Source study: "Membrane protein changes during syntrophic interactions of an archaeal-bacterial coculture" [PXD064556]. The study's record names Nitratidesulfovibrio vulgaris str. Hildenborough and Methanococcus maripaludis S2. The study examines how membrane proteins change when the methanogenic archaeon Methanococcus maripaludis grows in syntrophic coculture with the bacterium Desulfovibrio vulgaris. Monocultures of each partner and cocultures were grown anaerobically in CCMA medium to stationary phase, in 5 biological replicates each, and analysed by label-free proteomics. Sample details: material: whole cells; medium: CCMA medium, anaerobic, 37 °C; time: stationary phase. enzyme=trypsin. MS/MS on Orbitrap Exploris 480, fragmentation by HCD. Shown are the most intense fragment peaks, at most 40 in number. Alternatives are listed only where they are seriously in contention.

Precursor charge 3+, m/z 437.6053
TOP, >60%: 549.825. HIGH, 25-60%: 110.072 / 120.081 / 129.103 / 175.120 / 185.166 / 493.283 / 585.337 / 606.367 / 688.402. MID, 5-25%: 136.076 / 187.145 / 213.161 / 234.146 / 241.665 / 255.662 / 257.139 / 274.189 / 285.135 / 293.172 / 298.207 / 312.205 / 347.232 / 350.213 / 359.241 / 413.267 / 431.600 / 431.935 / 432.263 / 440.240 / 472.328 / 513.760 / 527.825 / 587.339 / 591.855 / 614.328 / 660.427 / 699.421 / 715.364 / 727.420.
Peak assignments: y1 +R = 175.120; y3 +AL = 359.241; y4 +L = 472.328; y6 +TD = 688.402; b4 = 413.267; b5^2 +P = 255.662; b6^2 +L = 312.205; p-H2O^3 = 431.600; p-H2O^3 13C = 431.935
Candidate peptides:
#1 RKGAPLTDLALR (high, 95%)
Chemical formula: C57H103N19O16; Calculated monoisotopic mass: 1309.7830 Da; Precursor mass error: +8.4 ppm; Matched intensity: 17%; Protein match: YheO domain protein (DVU_2206, Q729Z1); Residues: 54-65; Species: Nitratidesulfovibrio vulgaris; Residues the ladder does not order: R1-A4, T7-D8, A10-L11